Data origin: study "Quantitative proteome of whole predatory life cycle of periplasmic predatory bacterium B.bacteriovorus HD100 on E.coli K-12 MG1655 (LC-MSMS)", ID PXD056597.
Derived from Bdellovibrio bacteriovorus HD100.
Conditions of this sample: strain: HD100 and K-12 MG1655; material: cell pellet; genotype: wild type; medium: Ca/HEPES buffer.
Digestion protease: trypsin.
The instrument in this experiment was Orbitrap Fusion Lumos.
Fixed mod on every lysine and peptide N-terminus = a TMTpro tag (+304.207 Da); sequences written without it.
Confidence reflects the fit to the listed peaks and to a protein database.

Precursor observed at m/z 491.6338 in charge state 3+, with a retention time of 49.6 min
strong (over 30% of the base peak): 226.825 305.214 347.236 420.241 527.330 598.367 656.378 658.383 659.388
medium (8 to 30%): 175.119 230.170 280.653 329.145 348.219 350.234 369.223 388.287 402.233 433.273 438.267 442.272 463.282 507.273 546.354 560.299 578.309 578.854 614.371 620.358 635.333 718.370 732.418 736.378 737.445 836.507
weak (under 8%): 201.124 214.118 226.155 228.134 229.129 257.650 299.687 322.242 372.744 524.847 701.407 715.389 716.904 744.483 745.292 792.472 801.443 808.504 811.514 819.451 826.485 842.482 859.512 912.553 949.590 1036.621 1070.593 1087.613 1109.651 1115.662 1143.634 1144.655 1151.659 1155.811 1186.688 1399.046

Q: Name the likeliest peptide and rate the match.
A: DSIVRPALAAR, 99%

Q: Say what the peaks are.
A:
175.119: y1
229.129: y2-NH3
299.687: y6 2+
305.214: tag ion
369.223: y7-NH3 2+
420.241: b1
438.267: b5 2+
507.273: b2
527.330: y10 2+
578.854: b8 2+
598.367: y6
614.371: b9 2+
620.358: b3
737.445: y7-NH3
836.507: y8-NH3
949.590: y9-NH3
1036.621: y10-NH3

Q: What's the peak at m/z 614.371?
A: The peak at m/z 614.371 belongs to b9 2+, i.e. the first 9 residues (DSIVRPALA), charge 2+.